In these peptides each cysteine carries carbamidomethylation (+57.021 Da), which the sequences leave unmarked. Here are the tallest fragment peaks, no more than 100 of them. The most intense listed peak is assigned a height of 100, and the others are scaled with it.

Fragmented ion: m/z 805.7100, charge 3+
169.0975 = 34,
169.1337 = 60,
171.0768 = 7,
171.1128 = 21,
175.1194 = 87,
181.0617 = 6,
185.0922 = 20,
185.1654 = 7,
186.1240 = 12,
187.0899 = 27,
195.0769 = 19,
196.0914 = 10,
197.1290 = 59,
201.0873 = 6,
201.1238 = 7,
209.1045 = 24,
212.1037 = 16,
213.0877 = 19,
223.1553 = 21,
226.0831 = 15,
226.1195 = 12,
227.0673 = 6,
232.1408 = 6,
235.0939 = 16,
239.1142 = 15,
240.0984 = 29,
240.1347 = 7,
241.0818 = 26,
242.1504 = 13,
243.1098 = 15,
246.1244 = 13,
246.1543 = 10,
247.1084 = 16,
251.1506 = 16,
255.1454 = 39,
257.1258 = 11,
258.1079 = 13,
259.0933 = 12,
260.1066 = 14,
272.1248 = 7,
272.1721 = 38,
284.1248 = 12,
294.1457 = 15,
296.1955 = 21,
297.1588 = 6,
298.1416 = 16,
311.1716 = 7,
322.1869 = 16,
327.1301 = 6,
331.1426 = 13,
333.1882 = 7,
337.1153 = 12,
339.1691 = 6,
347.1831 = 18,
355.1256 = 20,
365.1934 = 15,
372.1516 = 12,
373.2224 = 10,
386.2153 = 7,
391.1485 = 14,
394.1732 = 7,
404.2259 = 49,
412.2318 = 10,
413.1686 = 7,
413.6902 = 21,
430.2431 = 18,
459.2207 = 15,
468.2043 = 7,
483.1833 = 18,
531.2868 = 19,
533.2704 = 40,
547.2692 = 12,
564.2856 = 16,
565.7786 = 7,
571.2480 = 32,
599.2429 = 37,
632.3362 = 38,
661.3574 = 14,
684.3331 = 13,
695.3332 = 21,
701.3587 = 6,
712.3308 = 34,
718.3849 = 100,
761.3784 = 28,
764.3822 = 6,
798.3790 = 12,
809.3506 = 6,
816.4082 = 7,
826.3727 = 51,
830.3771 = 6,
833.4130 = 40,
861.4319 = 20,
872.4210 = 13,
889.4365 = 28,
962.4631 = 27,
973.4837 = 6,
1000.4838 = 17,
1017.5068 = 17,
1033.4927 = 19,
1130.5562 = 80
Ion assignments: 175.1194 [y1 +R], 246.1543 [y2 +A], 333.1882 [y3 +S], 404.2259 [y4 +A], 533.2704 [y5 +E], 661.3574 [y6 +K], 718.3849 [y7 +G], 833.4130 [y8 +D], 962.4631 [y9 +E], 1033.4927 [y10 +A], 1130.5562 [y11 +P], 565.7786 [y11(2+)], 391.1485 [b3 +MMQ], 599.2429 [b5 +AH], 712.3308 [b6 +I], 826.3727 [b7 +N], 413.6902 [b7(2+)], 386.2153 [y4-H2O], 701.3587 [y7-NH3], 809.3506 [b7-NH3], 235.0939 [a2], 571.2480 [a5], 684.3331 [a6], 798.3790 [a7], 284.1248 [internal DPA], 298.1416 [internal PAE], 311.1716 [internal NPV], 322.1869 [internal AHI], 331.1426 [internal MQA], 365.1934 [internal HIN], 413.1686 [internal DPAE], 468.2043 [internal MQAH]
Putative IDs: {"MMQAHINPVFDPAEDGKEASAR at M+1": 0.90}
Modifications: none; Molecular formula: C102H160N30O34S2; Bond coverage: 15 of 21; Protein: Solute carrier family 12 member 3 (SLC12A3, P55017); Location: 785-806; Neutral mass: 2414.108 Da (M+1 peak); Stretches of unproven order: M1-Q3, A4-H5, P8-D11

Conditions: Derived from Homo sapiens. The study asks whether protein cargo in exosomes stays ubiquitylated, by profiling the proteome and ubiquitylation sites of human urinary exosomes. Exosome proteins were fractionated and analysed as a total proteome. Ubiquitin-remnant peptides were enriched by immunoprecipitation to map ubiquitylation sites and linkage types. The sample: material: urinary exosomes. Enzymatic digestion was performed using trypsin. Fragment ions were generated by HCD.